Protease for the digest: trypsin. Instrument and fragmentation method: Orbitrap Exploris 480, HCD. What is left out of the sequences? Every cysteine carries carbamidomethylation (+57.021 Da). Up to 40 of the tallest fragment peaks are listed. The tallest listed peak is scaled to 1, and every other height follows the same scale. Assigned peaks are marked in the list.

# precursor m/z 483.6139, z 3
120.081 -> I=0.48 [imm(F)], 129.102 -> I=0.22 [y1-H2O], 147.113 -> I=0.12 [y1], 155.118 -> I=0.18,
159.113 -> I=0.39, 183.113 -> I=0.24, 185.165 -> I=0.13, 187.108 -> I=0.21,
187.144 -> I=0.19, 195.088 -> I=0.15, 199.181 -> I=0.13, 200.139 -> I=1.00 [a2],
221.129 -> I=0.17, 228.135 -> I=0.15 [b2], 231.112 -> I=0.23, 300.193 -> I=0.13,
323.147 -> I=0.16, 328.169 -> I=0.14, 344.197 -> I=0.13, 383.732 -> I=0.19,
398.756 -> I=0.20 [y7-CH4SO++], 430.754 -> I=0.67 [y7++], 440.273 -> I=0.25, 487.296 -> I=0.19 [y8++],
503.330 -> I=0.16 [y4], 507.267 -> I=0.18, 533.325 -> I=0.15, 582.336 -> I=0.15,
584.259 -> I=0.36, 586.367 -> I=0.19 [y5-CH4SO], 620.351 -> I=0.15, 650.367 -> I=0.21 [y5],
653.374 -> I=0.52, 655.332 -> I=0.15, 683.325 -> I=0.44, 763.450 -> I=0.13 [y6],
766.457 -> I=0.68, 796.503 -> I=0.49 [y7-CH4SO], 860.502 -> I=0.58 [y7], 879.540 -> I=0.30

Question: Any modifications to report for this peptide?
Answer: Reportable modification: yes; oxidation on M8.

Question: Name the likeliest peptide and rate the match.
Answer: NLFTLPIM[Oxidation]LSRK [0.99]

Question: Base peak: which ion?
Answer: It is a2 at m/z 200.139: the first 2 residues (NL), charge 1+, minus CO.